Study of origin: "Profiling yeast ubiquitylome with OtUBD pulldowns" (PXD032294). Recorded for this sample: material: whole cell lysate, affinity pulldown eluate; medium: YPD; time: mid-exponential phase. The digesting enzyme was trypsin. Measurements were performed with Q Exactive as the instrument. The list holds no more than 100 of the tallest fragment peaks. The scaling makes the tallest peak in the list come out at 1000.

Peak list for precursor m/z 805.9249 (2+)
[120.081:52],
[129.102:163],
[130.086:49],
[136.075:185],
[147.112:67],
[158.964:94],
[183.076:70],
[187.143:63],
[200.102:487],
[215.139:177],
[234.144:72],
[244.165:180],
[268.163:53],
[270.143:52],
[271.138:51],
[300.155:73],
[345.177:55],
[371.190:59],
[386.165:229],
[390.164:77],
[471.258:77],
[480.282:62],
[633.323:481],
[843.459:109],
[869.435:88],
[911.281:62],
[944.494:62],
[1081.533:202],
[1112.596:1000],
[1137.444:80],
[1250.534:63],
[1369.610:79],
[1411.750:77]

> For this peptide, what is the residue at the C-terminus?
Lysine [K].

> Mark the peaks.
129.102 [y1-H2O] | 130.086 [y1-NH3] | 136.075 [Imm-Y] | 147.112 [y1] | 183.076 [b2-NH3] | 200.102 [b2] | 244.165 [y2] | 270.143 [internal PAT] | 271.138 [b3] | 300.155 [internal ADI] | 386.165 [b4] | 390.164 [internal PYE] | 471.258 [internal PIPY] | 480.282 [internal PATPI] | 633.323 [y5] | 843.459 [y7] | 1112.596 [y10] | 1411.750 [y13]

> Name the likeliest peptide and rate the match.
AQADIPATPIPYEPK (prob. 0.99)

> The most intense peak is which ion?
The identity of the m/z 1112.596 peak is y10: the last 10 residues (PATPIPYEPK), charge 1+.

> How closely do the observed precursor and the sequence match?
The expected m/z is 805.9249, making the error 0.0 ppm.

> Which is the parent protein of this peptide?
Inner kinetochore subunit MCM21 (MCM21, Q06675), residues 81 to 95.

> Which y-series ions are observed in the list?
y1, y2, y5, y7, y10 and y13.